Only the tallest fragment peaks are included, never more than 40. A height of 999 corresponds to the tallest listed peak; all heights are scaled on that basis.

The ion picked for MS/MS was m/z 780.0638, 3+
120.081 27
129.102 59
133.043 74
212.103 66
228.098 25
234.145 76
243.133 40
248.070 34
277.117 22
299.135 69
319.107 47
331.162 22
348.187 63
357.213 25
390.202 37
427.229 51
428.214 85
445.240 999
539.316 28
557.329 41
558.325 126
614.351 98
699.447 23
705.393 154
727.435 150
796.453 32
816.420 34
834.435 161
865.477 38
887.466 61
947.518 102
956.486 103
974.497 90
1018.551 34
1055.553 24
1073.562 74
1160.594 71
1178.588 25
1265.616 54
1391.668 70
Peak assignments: 234.145 [y2 +SK]; 348.187 [y3 +N]; 445.240 [y4 +P]; 558.325 [y5 +I]; 705.393 [y6 +F]; 834.435 [y7 +E]; 947.518 [y8 +L]; 1018.551 [y9 +A]; 1178.588 [y10 +C(cam)]; 1265.616 [y11 +S]; 357.213 [b3 +KLD]; 557.329 [b5 +SL]; 614.351 [b6 +G]; 727.435 [b7 +L]; 887.466 [b8 +C(cam)]; 974.497 [b9 +S]; 1073.562 [b10 +V]; 1160.594 [b11 +S]; 1391.668 [b13 +C(cam)A]; 129.102 [y1-H2O]; 331.162 [y3-NH3]; 427.229 [y4-H2O]; 428.214 [y4-NH3]; 816.420 [y7-H2O]; 539.316 [b5-H2O]; 956.486 [b9-H2O]; 1055.553 [b10-H2O]; 212.103 [internal-PN]; 243.133 [internal-LE]; 248.070 [internal-C(cam)S]; 277.117 [internal-EF]; 299.135 [internal-PNS]; 319.107 [internal-SC(cam)A]; 390.202 [internal-LEF]; 120.081 [imm F]; 133.043 [imm C(cam)]
Match: KLDSLGLC(cam)SVSC(cam)ALEFIPNSK (99%)
Share of listed intensity explained: 97%
Bonds covered: 16 of 20
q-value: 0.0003
Observed mass: 2337.170 Da
Stretches of unproven order: K1-D3, S4-L5, S20-K21

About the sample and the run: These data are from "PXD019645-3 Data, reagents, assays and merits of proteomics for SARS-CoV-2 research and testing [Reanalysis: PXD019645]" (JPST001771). Sample conditions: material: cells. The proteins underwent trypsin digestion. Data were collected on Orbitrap Fusion Lumos.